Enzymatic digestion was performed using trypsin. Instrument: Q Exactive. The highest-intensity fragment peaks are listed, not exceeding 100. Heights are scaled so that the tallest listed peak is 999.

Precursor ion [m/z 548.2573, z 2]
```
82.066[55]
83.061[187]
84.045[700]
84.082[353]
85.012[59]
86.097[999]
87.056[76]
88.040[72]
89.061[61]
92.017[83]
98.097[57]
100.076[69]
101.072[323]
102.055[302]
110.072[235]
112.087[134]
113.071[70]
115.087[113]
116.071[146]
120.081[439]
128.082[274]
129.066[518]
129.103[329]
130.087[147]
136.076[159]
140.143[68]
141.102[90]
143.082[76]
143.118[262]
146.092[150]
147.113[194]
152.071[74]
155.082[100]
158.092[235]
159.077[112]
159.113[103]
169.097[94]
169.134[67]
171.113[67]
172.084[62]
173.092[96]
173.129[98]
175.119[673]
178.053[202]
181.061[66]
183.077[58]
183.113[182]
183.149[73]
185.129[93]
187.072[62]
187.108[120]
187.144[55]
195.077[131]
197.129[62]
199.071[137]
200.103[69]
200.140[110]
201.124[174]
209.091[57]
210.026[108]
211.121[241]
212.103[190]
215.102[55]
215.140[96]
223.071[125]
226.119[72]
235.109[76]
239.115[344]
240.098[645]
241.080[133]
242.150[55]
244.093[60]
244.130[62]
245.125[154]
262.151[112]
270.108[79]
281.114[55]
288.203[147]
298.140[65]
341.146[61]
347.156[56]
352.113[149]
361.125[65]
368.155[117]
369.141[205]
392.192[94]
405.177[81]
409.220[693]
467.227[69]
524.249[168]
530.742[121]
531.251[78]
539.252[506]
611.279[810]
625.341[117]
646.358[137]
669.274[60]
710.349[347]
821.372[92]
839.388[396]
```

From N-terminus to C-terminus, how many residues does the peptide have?
Length: 9 residues.

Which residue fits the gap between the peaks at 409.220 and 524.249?
For a gap of 115.029, the match is aspartate (D), with residue mass 115.027.

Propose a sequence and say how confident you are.
1) QQEVSDFSR, 99%

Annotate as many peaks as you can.
E-18 immonium (84.05) | D immonium (88.04) | a1 (101.07) | E immonium (102.06) | R-17 immonium (112.09) | F immonium (120.08) | y1-17 (158.09) | y1 (175.12) | b2-18 (239.12) | b2-17 (240.10) | y2-17 (245.13) | y2 (262.15) | b3-18 (368.16) | b3-17 (369.14) | y3-17 (392.19) | y3 (409.22) | b4-18 (467.23) | y4 (524.25) | precursor-18(2+) (539.25) | y5 (611.28) | y6 (710.35) | y7-18 (821.37) | y7 (839.39)